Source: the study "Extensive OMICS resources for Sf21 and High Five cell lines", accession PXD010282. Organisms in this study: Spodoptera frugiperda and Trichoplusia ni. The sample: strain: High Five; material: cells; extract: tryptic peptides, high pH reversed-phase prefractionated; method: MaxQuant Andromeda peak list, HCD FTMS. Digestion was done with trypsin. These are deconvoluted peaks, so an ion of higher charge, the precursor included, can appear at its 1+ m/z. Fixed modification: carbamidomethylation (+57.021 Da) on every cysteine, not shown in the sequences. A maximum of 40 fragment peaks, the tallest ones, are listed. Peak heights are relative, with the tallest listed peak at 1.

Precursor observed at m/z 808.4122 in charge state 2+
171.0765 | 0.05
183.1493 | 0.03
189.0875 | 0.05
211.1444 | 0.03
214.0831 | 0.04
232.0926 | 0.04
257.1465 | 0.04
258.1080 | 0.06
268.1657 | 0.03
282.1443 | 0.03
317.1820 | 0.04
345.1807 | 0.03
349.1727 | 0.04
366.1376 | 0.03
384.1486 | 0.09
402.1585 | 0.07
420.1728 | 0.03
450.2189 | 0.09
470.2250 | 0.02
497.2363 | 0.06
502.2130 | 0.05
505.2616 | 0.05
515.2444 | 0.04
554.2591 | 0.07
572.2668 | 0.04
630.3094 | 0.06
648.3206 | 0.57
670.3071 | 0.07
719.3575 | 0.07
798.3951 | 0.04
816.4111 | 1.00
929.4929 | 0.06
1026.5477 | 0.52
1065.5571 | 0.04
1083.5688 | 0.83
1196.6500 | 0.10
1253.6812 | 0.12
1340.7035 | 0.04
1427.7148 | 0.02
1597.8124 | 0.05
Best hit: STSSGLGPLPAPTTSDK, 0.99
Mass error: -0.1 ppm
Neutral mass: 1614.810 Da
Order not fixed by the main ion series: S1-T2, S15-K17
Matched peaks: 816.4111 y8+, 1083.5688 y11+, 648.3206 y6+, 1026.5477 y10+, 1253.6812 y13+, 1196.6500 y12+, 450.2189 y4+, 402.1585 b5-H2O+, 719.3575 y7+, 929.4929 y9+, 258.1080 b3-H2O+, 630.3094 y6-H2O+, 505.2616 y10-NH3++, 502.2130 internal PTTSD, 171.0765 b2-H2O+, 189.0875 b2+, 1065.5571 b12+, 798.3951 y8-H2O+, 1340.7035 y14+, 214.0831 internal SSG-H2O, 349.1727 y3+, 572.2668 b7-H2O+, 232.0926 internal SSG, 515.2444 b6-H2O+, 420.1728 b5+, 183.1493 internal PL-CO, 211.1444 internal PL, 268.1657 internal LGP